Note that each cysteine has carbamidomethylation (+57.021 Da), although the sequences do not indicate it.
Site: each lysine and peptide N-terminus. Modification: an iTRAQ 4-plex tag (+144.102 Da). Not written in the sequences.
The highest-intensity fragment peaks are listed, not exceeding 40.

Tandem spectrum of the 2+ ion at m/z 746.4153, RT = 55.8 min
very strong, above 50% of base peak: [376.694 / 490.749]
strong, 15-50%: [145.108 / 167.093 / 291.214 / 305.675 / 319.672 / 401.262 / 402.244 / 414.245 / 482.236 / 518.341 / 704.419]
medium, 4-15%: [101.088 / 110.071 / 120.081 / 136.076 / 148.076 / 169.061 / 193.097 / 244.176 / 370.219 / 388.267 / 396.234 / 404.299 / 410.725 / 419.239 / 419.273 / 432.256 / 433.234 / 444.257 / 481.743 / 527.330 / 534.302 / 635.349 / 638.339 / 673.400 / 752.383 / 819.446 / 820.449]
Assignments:
m/z 291.214: y1
m/z 419.273: y2
m/z 518.341: y3
m/z 704.419: y4
m/z 819.446: y5
m/z 244.176: b1
m/z 432.256: b3
m/z 673.400: b5
m/z 401.262: y2-H2O
m/z 402.244: y2-NH3
m/z 414.245: b3-H2O
m/z 527.330: b4-H2O
m/z 145.108: tag ion
First choice: VTSIQDWVQK - good, 90%
Mods: only the fixed ones
Formula: C62[13C]6H110N16[15N]2O19
Matched intensity: 35%
Backbone bonds with an ion: 7 of 9
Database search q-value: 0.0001
Protein: Haptoglobin (HP, P00738)
Protein positions: 392-401
Measured neutral mass: 1490.816 Da
Residues the ladder does not order: T2-S3, I4-Q5

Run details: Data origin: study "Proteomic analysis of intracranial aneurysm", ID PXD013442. The sample is from Homo sapiens. The proteins were cleaved with trypsin. Fragmentation: HCD; instrument: LTQ Orbitrap.